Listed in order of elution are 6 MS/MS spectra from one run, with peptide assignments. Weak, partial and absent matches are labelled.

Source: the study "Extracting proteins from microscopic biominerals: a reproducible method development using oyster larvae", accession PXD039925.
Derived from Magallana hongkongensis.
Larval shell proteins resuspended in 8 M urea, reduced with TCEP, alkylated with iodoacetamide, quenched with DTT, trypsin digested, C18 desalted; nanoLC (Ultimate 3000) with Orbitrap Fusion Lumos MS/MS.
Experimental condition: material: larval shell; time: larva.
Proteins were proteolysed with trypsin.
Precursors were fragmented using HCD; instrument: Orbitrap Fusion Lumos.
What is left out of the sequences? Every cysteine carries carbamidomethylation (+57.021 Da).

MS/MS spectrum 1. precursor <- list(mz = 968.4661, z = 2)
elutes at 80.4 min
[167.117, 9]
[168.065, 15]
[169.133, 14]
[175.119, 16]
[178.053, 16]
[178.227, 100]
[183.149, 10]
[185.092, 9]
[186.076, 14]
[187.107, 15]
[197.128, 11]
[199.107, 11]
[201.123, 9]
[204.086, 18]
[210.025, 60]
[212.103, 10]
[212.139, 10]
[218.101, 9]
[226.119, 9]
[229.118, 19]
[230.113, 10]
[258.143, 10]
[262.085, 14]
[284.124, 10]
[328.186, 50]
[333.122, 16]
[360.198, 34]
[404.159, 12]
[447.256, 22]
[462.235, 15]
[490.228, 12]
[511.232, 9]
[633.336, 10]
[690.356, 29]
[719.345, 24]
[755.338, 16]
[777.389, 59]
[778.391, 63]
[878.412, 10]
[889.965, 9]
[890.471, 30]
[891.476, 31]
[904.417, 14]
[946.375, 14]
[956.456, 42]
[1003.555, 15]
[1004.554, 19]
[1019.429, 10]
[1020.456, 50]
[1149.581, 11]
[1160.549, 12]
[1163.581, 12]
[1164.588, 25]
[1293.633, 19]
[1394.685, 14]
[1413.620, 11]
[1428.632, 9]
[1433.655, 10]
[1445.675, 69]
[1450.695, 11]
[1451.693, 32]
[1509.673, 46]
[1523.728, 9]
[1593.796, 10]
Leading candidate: IDVVPSTGFPGM[+15.9949]PFN[+0.9840]GQR (confidence 80%)
Interpreted peaks:
[167.117, 9] unassigned
[168.065, 15] unassigned
[169.133, 14] unassigned
[175.119, 16] y1+
[178.053, 16] unassigned
[178.227, 100] unassigned
[183.149, 10] unassigned
[185.092, 9] unassigned
[186.076, 14] unassigned
[187.107, 15] unassigned
[197.128, 11] unassigned
[199.107, 11] unassigned
[201.123, 9] a2+
[204.086, 18] unassigned
[210.025, 60] unassigned
[212.103, 10] unassigned
[212.139, 10] unassigned
[218.101, 9] unassigned
[226.119, 9] unassigned
[229.118, 19] b2+
[230.113, 10] unassigned
[258.143, 10] unassigned
[262.085, 14] unassigned
[284.124, 10] unassigned
[328.186, 50] b3+
[333.122, 16] unassigned
[360.198, 34] y3+
[404.159, 12] unassigned
[447.256, 22] unassigned
[462.235, 15] unassigned
[490.228, 12] unassigned
[511.232, 9] unassigned
[633.336, 10] unassigned
[690.356, 29] unassigned
[719.345, 24] y6+
[755.338, 16] y14++
[777.389, 59] unassigned
[778.391, 63] unassigned
[878.412, 10] unassigned
[889.965, 9] unassigned
[890.471, 30] unassigned
[891.476, 31] unassigned
[904.417, 14] unassigned
[946.375, 14] unassigned
[956.456, 42] y9-CH4SO+
[1003.555, 15] unassigned
[1004.554, 19] unassigned
[1019.429, 10] unassigned
[1020.456, 50] y9+
[1149.581, 11] unassigned
[1160.549, 12] y11-CH4SO+
[1163.581, 12] unassigned
[1164.588, 25] unassigned
[1293.633, 19] unassigned
[1394.685, 14] unassigned
[1413.620, 11] unassigned
[1428.632, 9] unassigned
[1433.655, 10] unassigned
[1445.675, 69] y14-CH4SO+
[1450.695, 11] unassigned
[1451.693, 32] unassigned
[1509.673, 46] y14+
[1523.728, 9] unassigned
[1593.796, 10] unassigned

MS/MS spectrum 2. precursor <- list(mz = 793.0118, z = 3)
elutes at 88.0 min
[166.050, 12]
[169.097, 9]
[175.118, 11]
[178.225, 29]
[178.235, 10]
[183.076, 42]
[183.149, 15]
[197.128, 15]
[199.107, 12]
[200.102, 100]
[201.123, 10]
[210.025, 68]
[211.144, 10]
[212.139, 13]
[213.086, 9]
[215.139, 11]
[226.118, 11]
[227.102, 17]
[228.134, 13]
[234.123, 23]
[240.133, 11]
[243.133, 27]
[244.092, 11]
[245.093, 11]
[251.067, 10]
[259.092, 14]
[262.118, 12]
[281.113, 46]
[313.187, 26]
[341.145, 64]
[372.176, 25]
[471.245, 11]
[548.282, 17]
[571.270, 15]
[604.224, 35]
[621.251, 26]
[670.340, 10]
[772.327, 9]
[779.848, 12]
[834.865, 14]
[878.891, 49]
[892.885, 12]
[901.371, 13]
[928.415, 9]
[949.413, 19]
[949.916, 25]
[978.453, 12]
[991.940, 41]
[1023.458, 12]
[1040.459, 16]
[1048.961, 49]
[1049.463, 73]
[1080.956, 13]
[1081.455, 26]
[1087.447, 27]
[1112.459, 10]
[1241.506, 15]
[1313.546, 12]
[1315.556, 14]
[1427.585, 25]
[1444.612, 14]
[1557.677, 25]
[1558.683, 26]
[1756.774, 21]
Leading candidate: AQLEEVWEKEDHFDPENFD (confidence 90%)
Theoretical neutral mass: 2376.0182 Da
Peptide ends: one end was not made by the enzyme
Interpreted peaks:
[166.050, 12] unassigned
[169.097, 9] unassigned
[175.118, 11] unassigned
[178.225, 29] unassigned
[178.235, 10] unassigned
[183.076, 42] b2-NH3+
[183.149, 15] unassigned
[197.128, 15] unassigned
[199.107, 12] unassigned
[200.102, 100] b2+
[201.123, 10] unassigned
[210.025, 68] unassigned
[211.144, 10] unassigned
[212.139, 13] unassigned
[213.086, 9] unassigned
[215.139, 11] unassigned
[226.118, 11] unassigned
[227.102, 17] unassigned
[228.134, 13] unassigned
[234.123, 23] unassigned
[240.133, 11] unassigned
[243.133, 27] unassigned
[244.092, 11] unassigned
[245.093, 11] unassigned
[251.067, 10] unassigned
[259.092, 14] unassigned
[262.118, 12] unassigned
[281.113, 46] y2+
[313.187, 26] b3+
[341.145, 64] int. PEN
[372.176, 25] int. LEE
[471.245, 11] int. LEEV
[548.282, 17] unassigned
[571.270, 15] b5+
[604.224, 35] y5-NH3+
[621.251, 26] y5+
[670.340, 10] b6+
[772.327, 9] unassigned
[779.848, 12] unassigned
[834.865, 14] unassigned
[878.891, 49] b14++
[892.885, 12] unassigned
[901.371, 13] unassigned
[928.415, 9] unassigned
[949.413, 19] unassigned
[949.916, 25] unassigned
[978.453, 12] unassigned
[991.940, 41] b16++
[1023.458, 12] unassigned
[1040.459, 16] unassigned
[1048.961, 49] b17++
[1049.463, 73] b17++ isotope
[1080.956, 13] y17-NH3++
[1081.455, 26] y17-NH3++ isotope
[1087.447, 27] unassigned
[1112.459, 10] unassigned
[1241.506, 15] unassigned
[1313.546, 12] unassigned
[1315.556, 14] unassigned
[1427.585, 25] unassigned
[1444.612, 14] unassigned
[1557.677, 25] unassigned
[1558.683, 26] unassigned
[1756.774, 21] b14+

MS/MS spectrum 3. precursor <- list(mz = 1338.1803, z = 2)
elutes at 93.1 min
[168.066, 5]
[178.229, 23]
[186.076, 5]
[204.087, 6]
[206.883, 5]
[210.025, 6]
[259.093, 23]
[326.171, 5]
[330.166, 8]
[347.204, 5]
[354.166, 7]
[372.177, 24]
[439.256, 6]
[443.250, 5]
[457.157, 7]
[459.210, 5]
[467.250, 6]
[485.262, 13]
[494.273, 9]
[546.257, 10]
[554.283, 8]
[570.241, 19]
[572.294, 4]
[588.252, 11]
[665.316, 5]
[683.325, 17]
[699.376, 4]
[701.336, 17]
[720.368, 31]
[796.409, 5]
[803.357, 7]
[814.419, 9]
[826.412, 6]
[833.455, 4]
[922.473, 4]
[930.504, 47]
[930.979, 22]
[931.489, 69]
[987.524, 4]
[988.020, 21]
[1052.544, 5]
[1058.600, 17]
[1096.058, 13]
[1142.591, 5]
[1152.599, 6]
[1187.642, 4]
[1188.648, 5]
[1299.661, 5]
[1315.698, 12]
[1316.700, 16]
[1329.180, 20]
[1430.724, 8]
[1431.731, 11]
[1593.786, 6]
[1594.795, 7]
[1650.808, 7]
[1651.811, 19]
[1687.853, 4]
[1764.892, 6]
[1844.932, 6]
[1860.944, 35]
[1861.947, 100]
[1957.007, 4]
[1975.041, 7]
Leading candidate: EEIISELPLGYDQEKPLPEFTAR via the M+1 peak (confidence 85%) / EEIISELPLGYDQ[+0.9840]EKPLPEFTAR (confidence 15%)
The extra dalton could be deamidation or an isotope peak.
Theoretical neutral mass: 2673.3538 Da
Interpreted peaks for the leading candidate:
[168.066, 5] unassigned
[178.229, 23] unassigned
[186.076, 5] unassigned
[204.087, 6] unassigned
[206.883, 5] unassigned
[210.025, 6] unassigned
[259.093, 23] b2+
[326.171, 5] unassigned
[330.166, 8] int. ISE
[347.204, 5] y3+
[354.166, 7] b3-H2O+
[372.177, 24] b3+
[439.256, 6] unassigned
[443.250, 5] int. EIIS
[457.157, 7] unassigned
[459.210, 5] unassigned
[467.250, 6] b4-H2O+
[485.262, 13] b4+
[494.273, 9] y4+
[546.257, 10] int. PLGYD
[554.283, 8] b5-H2O+
[570.241, 19] unassigned
[572.294, 4] b5+
[588.252, 11] unassigned
[665.316, 5] unassigned
[683.325, 17] b6-H2O+
[699.376, 4] unassigned
[701.336, 17] b6+
[720.368, 31] y6+
[796.409, 5] b7-H2O+
[803.357, 7] unassigned
[814.419, 9] b7+
[826.412, 6] unassigned
[833.455, 4] y7+
[922.473, 4] y16-NH3++
[930.504, 47] y8+
[930.979, 22] y16++
[931.489, 69] unassigned
[987.524, 4] y17++
[988.020, 21] y17++ isotope
[1052.544, 5] unassigned
[1058.600, 17] y9+
[1096.058, 13] unassigned
[1142.591, 5] unassigned
[1152.599, 6] unassigned
[1187.642, 4] y10+
[1188.648, 5] y10+ isotope
[1299.661, 5] unassigned
[1315.698, 12] y11+
[1316.700, 16] y11+ isotope
[1329.180, 20] precursor-NH3++
[1430.724, 8] y12+
[1431.731, 11] y12+ isotope
[1593.786, 6] y13+
[1594.795, 7] y13+ isotope
[1650.808, 7] y14+
[1651.811, 19] y14+ isotope
[1687.853, 4] unassigned
[1764.892, 6] unassigned
[1844.932, 6] unassigned
[1860.944, 35] y16+
[1861.947, 100] y16+ isotope
[1957.007, 4] y17-NH3+
[1975.041, 7] unassigned

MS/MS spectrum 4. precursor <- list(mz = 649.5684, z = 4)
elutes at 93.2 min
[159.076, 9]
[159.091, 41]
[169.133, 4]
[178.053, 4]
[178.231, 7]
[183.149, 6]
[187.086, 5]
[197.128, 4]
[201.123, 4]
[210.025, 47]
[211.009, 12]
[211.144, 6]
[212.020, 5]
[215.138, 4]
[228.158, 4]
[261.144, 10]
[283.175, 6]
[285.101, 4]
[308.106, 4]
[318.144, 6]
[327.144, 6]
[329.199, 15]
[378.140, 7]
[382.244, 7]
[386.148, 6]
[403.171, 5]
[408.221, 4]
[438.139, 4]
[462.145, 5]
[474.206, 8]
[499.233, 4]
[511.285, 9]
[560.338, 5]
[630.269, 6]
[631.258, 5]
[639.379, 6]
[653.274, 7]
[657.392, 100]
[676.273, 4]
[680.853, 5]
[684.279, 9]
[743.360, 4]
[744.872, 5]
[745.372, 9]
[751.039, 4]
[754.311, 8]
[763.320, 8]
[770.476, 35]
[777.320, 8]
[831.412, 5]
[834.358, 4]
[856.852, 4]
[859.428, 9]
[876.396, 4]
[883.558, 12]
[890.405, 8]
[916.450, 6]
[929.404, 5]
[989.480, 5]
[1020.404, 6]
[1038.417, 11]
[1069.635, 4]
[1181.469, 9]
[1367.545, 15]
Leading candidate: GTWYRPDICTCDWIIPGKVEK via the M+1 peak (confidence 90%)
Theoretical neutral mass: 2593.2458 Da
Interpreted peaks:
[159.076, 9] b2+
[159.091, 41] Imm-W
[169.133, 4] unassigned
[178.053, 4] unassigned
[178.231, 7] unassigned
[183.149, 6] int. IP-CO
[187.086, 5] unassigned
[197.128, 4] unassigned
[201.123, 4] unassigned
[210.025, 47] unassigned
[211.009, 12] unassigned
[211.144, 6] int. IP
[212.020, 5] unassigned
[215.138, 4] unassigned
[228.158, 4] unassigned
[261.144, 10] unassigned
[283.175, 6] int. PGK
[285.101, 4] unassigned
[308.106, 4] unassigned
[318.144, 6] unassigned
[327.144, 6] b3-H2O+
[329.199, 15] y6++
[378.140, 7] unassigned
[382.244, 7] int. PGKV
[386.148, 6] unassigned
[403.171, 5] unassigned
[408.221, 4] unassigned
[438.139, 4] unassigned
[462.145, 5] int. CDW
[474.206, 8] unassigned
[499.233, 4] unassigned
[511.285, 9] int. PGKVE
[560.338, 5] y5+
[630.269, 6] unassigned
[631.258, 5] unassigned
[639.379, 6] y6-H2O+
[653.274, 7] unassigned
[657.392, 100] y6+
[676.273, 4] unassigned
[680.853, 5] unassigned
[684.279, 9] unassigned
[743.360, 4] b6-H2O+
[744.872, 5] unassigned
[745.372, 9] unassigned
[751.039, 4] unassigned
[754.311, 8] b12-H2O++
[763.320, 8] unassigned
[770.476, 35] y7+
[777.320, 8] unassigned
[831.412, 5] unassigned
[834.358, 4] unassigned
[856.852, 4] unassigned
[859.428, 9] unassigned
[876.396, 4] b7+
[883.558, 12] y8+
[890.405, 8] unassigned
[916.450, 6] unassigned
[929.404, 5] unassigned
[989.480, 5] b8+
[1020.404, 6] unassigned
[1038.417, 11] unassigned
[1069.635, 4] y9+
[1181.469, 9] unassigned
[1367.545, 15] unassigned

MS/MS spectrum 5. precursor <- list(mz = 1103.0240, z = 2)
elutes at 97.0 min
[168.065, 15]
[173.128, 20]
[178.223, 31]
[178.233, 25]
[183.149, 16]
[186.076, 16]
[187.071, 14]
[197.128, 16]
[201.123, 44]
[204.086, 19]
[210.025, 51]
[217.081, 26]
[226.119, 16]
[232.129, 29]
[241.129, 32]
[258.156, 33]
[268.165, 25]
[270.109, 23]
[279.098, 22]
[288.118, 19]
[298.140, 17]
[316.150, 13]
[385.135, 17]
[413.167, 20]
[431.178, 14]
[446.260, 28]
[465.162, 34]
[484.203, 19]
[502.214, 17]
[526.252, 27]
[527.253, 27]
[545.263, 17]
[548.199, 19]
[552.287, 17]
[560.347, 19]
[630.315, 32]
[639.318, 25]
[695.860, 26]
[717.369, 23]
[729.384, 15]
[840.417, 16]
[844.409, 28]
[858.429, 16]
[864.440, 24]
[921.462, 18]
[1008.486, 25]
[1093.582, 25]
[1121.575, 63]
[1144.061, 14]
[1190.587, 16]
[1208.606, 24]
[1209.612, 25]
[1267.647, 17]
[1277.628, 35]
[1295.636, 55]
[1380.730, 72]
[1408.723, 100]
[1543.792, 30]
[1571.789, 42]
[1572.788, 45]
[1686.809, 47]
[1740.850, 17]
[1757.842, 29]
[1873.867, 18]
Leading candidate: TRPQFSFGSLSSIYDADTVN (confidence 99%)
Theoretical neutral mass: 2204.0386 Da
Peptide ends: one end was not made by the enzyme
Interpreted peaks:
[168.065, 15] unassigned
[173.128, 20] int. SL-CO
[178.223, 31] unassigned
[178.233, 25] unassigned
[183.149, 16] unassigned
[186.076, 16] unassigned
[187.071, 14] int. DA
[197.128, 16] unassigned
[201.123, 44] int. SL
[204.086, 19] unassigned
[210.025, 51] unassigned
[217.081, 26] int. DT
[226.119, 16] int. PQ
[232.129, 29] y2+
[241.129, 32] b2-NH3+
[258.156, 33] b2+
[268.165, 25] unassigned
[270.109, 23] int. ADT-H2O
[279.098, 22] int. YD
[288.118, 19] int. ADT
[298.140, 17] unassigned
[316.150, 13] y3-NH3+
[385.135, 17] unassigned
[413.167, 20] unassigned
[431.178, 14] y4-NH3+
[446.260, 28] unassigned
[465.162, 34] int. YDAD
[484.203, 19] unassigned
[502.214, 17] y5-NH3+
[526.252, 27] unassigned
[527.253, 27] unassigned
[545.263, 17] unassigned
[548.199, 19] unassigned
[552.287, 17] b10-H2O++
[560.347, 19] unassigned
[630.315, 32] unassigned
[639.318, 25] b12-H2O++
[695.860, 26] b13-H2O++
[717.369, 23] b6+
[729.384, 15] unassigned
[840.417, 16] unassigned
[844.409, 28] unassigned
[858.429, 16] unassigned
[864.440, 24] b7+
[921.462, 18] b8+
[1008.486, 25] b9+
[1093.582, 25] a10+
[1121.575, 63] b10+
[1144.061, 14] unassigned
[1190.587, 16] b11-H2O+
[1208.606, 24] b11+
[1209.612, 25] b11+ isotope
[1267.647, 17] a12+
[1277.628, 35] b12-H2O+
[1295.636, 55] b12+
[1380.730, 72] a13+
[1408.723, 100] b13+
[1543.792, 30] a14+
[1571.789, 42] b14+
[1572.788, 45] b14+ isotope
[1686.809, 47] b15+
[1740.850, 17] unassigned
[1757.842, 29] b16+
[1873.867, 18] unassigned

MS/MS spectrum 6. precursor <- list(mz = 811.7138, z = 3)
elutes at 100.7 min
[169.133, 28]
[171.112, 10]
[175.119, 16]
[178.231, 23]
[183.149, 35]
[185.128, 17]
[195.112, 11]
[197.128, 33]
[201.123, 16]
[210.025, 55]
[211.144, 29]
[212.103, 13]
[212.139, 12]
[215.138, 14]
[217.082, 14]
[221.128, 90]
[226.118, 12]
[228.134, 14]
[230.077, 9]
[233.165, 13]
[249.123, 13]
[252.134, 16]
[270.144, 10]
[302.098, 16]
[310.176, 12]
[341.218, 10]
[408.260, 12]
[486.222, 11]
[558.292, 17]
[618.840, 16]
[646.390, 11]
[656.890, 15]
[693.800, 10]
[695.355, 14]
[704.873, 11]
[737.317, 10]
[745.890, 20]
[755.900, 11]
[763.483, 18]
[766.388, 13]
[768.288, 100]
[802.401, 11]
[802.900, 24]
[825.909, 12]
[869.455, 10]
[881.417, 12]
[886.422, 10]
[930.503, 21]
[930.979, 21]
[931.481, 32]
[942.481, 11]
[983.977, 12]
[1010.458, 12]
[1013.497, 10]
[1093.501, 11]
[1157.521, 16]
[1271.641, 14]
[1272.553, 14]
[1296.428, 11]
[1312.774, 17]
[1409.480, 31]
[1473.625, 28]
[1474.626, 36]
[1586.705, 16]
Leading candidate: TFN[+0.9840]GEIALLSNDFEDAHFTYK (confidence 85%)
Theoretical neutral mass: 2432.1172 Da
Interpreted peaks:
[169.133, 28] unassigned
[171.112, 10] unassigned
[175.119, 16] unassigned
[178.231, 23] unassigned
[183.149, 35] unassigned
[185.128, 17] unassigned
[195.112, 11] unassigned
[197.128, 33] unassigned
[201.123, 16] unassigned
[210.025, 55] unassigned
[211.144, 29] unassigned
[212.103, 13] unassigned
[212.139, 12] unassigned
[215.138, 14] unassigned
[217.082, 14] unassigned
[221.128, 90] a2+
[226.118, 12] unassigned
[228.134, 14] unassigned
[230.077, 9] unassigned
[233.165, 13] unassigned
[249.123, 13] b2+
[252.134, 16] unassigned
[270.144, 10] unassigned
[302.098, 16] int. N[+0.9840]GE
[310.176, 12] y2+
[341.218, 10] unassigned
[408.260, 12] unassigned
[486.222, 11] unassigned
[558.292, 17] y4+
[618.840, 16] unassigned
[646.390, 11] unassigned
[656.890, 15] unassigned
[693.800, 10] y11++
[695.355, 14] y5+
[704.873, 11] unassigned
[737.317, 10] y12++
[745.890, 20] unassigned
[755.900, 11] unassigned
[763.483, 18] unassigned
[766.388, 13] y6+
[768.288, 100] unassigned
[802.401, 11] unassigned
[802.900, 24] unassigned
[825.909, 12] unassigned
[869.455, 10] unassigned
[881.417, 12] y7+
[886.422, 10] unassigned
[930.503, 21] unassigned
[930.979, 21] unassigned
[931.481, 32] unassigned
[942.481, 11] unassigned
[983.977, 12] unassigned
[1010.458, 12] y8+
[1013.497, 10] unassigned
[1093.501, 11] unassigned
[1157.521, 16] y9+
[1271.641, 14] unassigned
[1272.553, 14] y10+
[1296.428, 11] unassigned
[1312.774, 17] unassigned
[1409.480, 31] unassigned
[1473.625, 28] y12+
[1474.626, 36] y12+ isotope
[1586.705, 16] y13+